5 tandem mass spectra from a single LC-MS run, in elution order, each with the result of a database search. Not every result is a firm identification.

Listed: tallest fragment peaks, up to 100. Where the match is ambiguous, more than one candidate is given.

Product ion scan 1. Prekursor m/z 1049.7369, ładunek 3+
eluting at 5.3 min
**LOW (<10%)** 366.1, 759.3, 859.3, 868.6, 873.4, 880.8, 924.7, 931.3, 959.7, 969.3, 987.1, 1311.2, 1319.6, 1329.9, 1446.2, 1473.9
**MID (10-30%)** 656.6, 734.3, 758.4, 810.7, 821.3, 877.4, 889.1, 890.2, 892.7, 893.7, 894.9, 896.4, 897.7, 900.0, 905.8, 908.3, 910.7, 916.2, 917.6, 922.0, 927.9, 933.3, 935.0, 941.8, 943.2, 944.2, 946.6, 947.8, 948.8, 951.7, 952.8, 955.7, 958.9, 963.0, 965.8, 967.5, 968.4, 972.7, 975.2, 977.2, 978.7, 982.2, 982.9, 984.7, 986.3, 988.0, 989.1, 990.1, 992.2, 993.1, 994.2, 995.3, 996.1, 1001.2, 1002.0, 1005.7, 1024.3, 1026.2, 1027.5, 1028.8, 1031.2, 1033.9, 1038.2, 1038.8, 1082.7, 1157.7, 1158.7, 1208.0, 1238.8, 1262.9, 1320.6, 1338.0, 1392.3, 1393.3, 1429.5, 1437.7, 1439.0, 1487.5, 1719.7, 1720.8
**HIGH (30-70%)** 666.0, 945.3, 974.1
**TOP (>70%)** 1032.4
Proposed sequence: [TMTpro]-VTNDSSSSSSSSSSDS[Phospho]DSDGEEHDSDR
Assignment confidence: 60%
Also possible: [TMTpro]-VTNDSSSSSSSSSSDSDS[Phospho]DGEEHDSDR (10%); [TMTpro]-VTNDSSSSSSSSSS[Phospho]DSDSDGEEHDSDR (5%); something unlisted (25%)
Labelled peaks (first sequence):
y6 758.4
y8 +GE 944.2
y15 2+ 859.3
y17 2+ +SS 946.6
b4 734.3
b5 +S 821.3
b6 +S 908.3
b7 +S 995.3
b15 1719.7
b17 2+ +S[Phospho]D 1001.2
b25 2+ 1429.5
y12-H3PO4 2+ 666.0
b16-H3PO4 2+ 894.9

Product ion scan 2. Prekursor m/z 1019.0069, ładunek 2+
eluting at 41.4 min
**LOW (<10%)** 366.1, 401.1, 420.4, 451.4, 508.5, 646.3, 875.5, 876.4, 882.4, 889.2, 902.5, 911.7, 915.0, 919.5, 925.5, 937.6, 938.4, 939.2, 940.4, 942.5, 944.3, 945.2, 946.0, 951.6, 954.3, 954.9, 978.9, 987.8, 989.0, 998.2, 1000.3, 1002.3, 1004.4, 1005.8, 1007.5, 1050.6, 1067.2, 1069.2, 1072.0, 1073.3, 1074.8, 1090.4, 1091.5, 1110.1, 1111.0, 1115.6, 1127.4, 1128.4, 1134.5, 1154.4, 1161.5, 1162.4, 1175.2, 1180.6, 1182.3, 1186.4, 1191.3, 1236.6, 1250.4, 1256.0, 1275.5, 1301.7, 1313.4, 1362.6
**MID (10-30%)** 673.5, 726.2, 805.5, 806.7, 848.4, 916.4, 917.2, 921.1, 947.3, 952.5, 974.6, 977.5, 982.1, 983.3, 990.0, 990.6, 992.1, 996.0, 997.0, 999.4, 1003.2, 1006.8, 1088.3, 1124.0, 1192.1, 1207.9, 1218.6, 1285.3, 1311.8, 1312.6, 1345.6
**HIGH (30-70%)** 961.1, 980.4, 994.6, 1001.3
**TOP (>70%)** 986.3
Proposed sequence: [TMTpro]-DELADEIANSS[Phospho]GK[TMTpro]
Assignment confidence: 75%
Also possible: [TMTpro]-DELADEIANS[Phospho]SGK[TMTpro] (5%); something unlisted (20%)
Labelled peaks (first sequence):
y1 +K[TMTpro] 451.4
y2 +G 508.5
y6 947.3
b1 +[TMTpro]-D 420.4
b5 848.4
b6 +E 977.5
b7 +I 1090.4
b8 +A 1161.5
b9 +N 1275.5
b10 +S 1362.6
y8-H3PO4 1091.5
b10-NH3 1345.6
b8 M+1 1162.4

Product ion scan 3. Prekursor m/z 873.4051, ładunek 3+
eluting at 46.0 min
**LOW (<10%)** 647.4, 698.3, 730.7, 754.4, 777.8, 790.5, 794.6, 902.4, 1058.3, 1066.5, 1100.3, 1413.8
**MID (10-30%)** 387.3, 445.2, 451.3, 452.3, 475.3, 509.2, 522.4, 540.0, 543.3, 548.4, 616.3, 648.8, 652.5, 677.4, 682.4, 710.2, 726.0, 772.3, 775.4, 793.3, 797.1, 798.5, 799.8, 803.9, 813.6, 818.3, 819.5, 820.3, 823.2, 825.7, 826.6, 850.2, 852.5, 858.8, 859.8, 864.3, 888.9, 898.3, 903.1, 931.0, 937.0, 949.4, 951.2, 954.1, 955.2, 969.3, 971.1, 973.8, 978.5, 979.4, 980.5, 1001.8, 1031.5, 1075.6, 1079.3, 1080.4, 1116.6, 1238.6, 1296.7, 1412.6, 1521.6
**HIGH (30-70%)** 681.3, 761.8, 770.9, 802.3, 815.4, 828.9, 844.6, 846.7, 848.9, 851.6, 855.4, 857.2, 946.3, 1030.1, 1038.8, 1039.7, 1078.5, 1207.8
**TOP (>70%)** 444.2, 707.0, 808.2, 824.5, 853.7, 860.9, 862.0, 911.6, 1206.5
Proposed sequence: [TMTpro]-EEGSELEQPFAQATSS[Phospho]VGPDR
Assignment confidence: 70%
Also possible: [TMTpro]-EEGSELEQPFAQATS[Phospho]SVGPDR (20%); [TMTpro]-EEGSELEQPFAQAT[Phospho]SSVGPDR (5%)
Labelled peaks (first sequence):
y3 +PDR 387.3
y4 +G 444.2
y5 +V 543.3
y6 +S[Phospho] 710.2
y7 +S 797.1
y8 +T 898.3
y9 +A 969.3
y13 1412.6
y13 2+ 707.0
y14 2+ +Q 770.9
b6 949.4
b7 +E 1078.5
b8 +Q 1206.5
b10 2+ +PF 726.0
b11 +A 1521.6
b13 2+ +QA 860.9
b14 2+ +T 911.6
b5-H2O 818.3
y4 M+1 445.2
b7 M+1 1079.3
y13 M+1 1413.8

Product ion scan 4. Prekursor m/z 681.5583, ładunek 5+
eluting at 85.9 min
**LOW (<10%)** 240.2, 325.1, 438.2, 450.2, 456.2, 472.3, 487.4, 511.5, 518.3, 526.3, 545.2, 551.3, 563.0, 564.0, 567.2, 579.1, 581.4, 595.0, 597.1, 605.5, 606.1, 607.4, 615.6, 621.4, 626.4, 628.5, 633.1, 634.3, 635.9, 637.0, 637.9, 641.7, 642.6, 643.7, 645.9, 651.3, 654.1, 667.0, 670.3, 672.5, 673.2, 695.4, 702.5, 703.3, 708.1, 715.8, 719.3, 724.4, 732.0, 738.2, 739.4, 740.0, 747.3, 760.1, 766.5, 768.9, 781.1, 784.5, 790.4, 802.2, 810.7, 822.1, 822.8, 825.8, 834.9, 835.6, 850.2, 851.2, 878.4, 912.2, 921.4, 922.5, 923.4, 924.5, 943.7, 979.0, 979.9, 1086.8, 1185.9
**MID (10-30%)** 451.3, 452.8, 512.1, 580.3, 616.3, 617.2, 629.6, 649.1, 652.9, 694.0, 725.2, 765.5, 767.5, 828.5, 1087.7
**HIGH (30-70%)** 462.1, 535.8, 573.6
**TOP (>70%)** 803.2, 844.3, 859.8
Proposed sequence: [TMTpro]-RGSGSVDET[Phospho]LFALPAASEPVIPSSAEK[TMTpro]
Assignment confidence: 60%
Also possible: [TMTpro]-RGSGS[Phospho]VDETLFALPAASEPVIPSSAEK[TMTpro] (25%); [TMTpro]-RGS[Phospho]GSVDETLFALPAASEPVIPSSAEK[TMTpro] (10%)
Labelled peaks (first sequence):
y1 +K[TMTpro] 451.3
y2 +E 580.3
y3 +A 651.3
y6 +PSS 922.5
y6 2+ 462.1
y9 2+ +PVI 616.3
y14 2+ 844.3
b10 2+ 694.0
b11 2+ +F 767.5
b12 2+ +A 803.2
b13 2+ +L 859.8
y2 M+1 581.4
y6 M+1 923.4

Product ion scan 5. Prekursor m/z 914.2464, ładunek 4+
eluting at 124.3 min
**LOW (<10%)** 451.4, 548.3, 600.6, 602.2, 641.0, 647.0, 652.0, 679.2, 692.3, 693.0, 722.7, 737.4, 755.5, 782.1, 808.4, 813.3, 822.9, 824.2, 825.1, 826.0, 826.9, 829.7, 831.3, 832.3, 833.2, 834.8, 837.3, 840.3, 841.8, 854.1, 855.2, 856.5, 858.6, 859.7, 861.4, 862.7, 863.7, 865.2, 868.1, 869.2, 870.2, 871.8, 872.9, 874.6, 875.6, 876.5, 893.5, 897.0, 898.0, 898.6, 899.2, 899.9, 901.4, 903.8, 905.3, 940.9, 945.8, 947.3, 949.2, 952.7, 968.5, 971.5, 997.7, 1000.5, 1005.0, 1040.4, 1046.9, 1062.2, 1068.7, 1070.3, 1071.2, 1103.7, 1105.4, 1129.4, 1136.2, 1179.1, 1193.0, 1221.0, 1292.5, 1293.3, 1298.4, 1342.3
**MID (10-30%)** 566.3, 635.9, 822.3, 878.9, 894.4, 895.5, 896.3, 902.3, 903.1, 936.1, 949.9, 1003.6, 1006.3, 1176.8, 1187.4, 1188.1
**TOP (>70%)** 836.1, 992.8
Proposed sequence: unassigned

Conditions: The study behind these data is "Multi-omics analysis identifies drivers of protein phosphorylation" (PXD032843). Organism(s): Mus musculus. For digestion, Lys-C was used. The spectra were recorded with CID fragmentation. The fragment scans are low resolution (about ±0.5 m/z).